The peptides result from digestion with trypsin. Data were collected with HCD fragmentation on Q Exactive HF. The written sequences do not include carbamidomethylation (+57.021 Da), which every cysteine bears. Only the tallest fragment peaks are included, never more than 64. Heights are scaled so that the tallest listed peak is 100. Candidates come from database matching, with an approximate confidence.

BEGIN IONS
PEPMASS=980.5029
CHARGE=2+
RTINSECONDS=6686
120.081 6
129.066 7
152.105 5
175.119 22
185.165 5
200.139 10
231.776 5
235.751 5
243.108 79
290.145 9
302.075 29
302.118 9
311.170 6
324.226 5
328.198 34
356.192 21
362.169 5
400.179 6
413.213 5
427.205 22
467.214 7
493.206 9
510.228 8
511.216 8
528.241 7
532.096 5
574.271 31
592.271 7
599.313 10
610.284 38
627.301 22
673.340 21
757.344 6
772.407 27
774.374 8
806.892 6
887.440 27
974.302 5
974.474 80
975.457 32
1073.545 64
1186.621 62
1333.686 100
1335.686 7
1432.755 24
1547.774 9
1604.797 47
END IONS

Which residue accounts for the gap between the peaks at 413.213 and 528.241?
Observed 115.028, residue mass 115.027, matched to aspartate (D).

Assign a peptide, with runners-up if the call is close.
GANIGDVFLVSDVVFHDR (very high, 99%)

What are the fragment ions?
120.081: immonium F | 129.066: b2+ | 175.119: y1+ | 243.108: b3+ | 290.145: y2+ | 328.198: a4+ | 356.192: b4+ | 362.169: int DVF | 400.179: int NIGD | 413.213: b5+ | 427.205: y3+ | 510.228: b6-H2O+ | 511.216: b6-NH3+ | 528.241: b6+ | 574.271: y4+ | 599.313: a7+ | 610.284: b7-NH3+ | 627.301: b7+ | 673.340: y5+ | 757.344: b8-NH3+ | 772.407: y6+ | 774.374: b8+ | 887.440: y7+ | 974.474: y8+ | 1186.621: y10+ | 1333.686: y11+ | 1432.755: y12+ | 1547.774: y13+ | 1604.797: y14+

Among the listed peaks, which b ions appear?
b2, b3, b4, b5, b6, b7 and b8.